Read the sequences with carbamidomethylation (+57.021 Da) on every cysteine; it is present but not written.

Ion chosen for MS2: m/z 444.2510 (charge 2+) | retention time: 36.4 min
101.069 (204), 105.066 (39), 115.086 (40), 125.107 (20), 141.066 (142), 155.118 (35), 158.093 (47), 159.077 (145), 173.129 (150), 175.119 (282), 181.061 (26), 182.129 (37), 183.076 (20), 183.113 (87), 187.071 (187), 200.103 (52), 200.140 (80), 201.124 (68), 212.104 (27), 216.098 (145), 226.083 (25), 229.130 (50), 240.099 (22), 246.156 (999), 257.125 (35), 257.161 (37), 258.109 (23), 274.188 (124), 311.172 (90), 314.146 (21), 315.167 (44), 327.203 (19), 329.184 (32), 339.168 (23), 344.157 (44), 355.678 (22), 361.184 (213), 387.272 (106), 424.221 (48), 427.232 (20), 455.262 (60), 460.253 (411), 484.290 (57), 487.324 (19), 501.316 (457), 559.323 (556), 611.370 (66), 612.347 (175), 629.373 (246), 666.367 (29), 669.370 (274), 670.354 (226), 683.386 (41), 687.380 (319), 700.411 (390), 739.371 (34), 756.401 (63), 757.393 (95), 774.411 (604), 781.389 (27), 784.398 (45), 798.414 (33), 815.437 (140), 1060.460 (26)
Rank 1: LSQVVDAR, 99%
Chemical formula: C37H66N12O13 | Precursor mass error: +0.2 ppm | Bond coverage: 7 of 7 | Residues the ladder does not order: none
Annotation:
- 158.093: y1-NH3+
- 173.129: a2+
- 175.119: y1+
- 183.113: b2-H2O+
- 201.124: b2+
- 216.098: internal SQ
- 229.130: y2-NH3+
- 246.156: y2+
- 311.172: b3-H2O+
- 315.167: internal SQV
- 327.203: internal QVV
- 329.184: b3+
- 344.157: y3-NH3+
- 361.184: y3+
- 460.253: y4+
- 559.323: y5+
- 669.370: y6-H2O+
- 670.354: y6-NH3+
- 687.380: y6+
- 756.401: y7-H2O+
- 757.393: y7-NH3+
- 774.411: y7+
Probable co-eluting peptide: ADAQNIVR [z=2] - b2+ 187.071, b3+ 258.109, y2+ 274.188, y3+ 387.272, y4+ 501.316, y5+ 629.373, y6+ 700.411, y7+ 815.437

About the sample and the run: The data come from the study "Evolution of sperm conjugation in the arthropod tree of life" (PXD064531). Conditions of this sample: organism: Cuerna striata; material: spermatostyles (pooled from several males); extract: SDS-PAGE gel slice, in-gel tryptic digest; fraction: gel slice 3. The digesting enzyme was trypsin. The measurements were made on Orbitrap Fusion Lumos.